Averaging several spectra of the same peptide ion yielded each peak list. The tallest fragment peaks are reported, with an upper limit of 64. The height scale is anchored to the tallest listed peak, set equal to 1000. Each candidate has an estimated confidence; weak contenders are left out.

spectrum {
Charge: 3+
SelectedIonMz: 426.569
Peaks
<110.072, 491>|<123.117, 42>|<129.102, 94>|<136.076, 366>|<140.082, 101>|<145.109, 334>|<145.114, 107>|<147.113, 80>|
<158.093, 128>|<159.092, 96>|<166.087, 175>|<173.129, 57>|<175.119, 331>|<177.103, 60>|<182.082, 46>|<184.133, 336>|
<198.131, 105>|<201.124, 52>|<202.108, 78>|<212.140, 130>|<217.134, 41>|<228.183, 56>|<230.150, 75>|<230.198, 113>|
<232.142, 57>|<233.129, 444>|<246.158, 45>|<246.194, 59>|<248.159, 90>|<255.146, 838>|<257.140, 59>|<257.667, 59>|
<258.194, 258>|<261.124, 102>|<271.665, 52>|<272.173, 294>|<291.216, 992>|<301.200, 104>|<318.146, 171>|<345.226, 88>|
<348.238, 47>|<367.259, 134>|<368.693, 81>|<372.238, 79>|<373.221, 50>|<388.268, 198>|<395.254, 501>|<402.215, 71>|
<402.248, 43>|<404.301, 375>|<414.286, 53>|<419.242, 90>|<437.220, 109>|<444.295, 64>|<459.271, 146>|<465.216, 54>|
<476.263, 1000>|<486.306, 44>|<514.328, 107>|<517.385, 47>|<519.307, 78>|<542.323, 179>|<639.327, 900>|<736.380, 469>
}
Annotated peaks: 175.119 y1; 272.173 y2; 419.242 y3; 476.263 y4; 639.327 y5; 736.380 y6; 368.693 y6(2+); 258.194 b1; 395.254 b2; 198.131 b2(2+); 542.323 b3; 271.665 b3(2+); 158.093 y1-17; 255.146 y2-17; 402.215 y3-17; 230.198 a1; 367.259 a2; 514.328 a3; 233.129 int(PY-28); 261.124 int(PY); 318.146 int(PYG); 465.216 int(FPYG); 110.072 imm(H); 136.076 imm(Y); 145.109 whole tag
Possible sequences:
#1 [iTRAQ4plex]-LHFPYGFPR, high
PTMs: an iTRAQ 4-plex tag on the N-terminus
Calculated mass: 1276.6839 Da
Order not fixed by the main ion series: none

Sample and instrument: Derived from Plasmodium falciparum. Fragmentation used: HCD.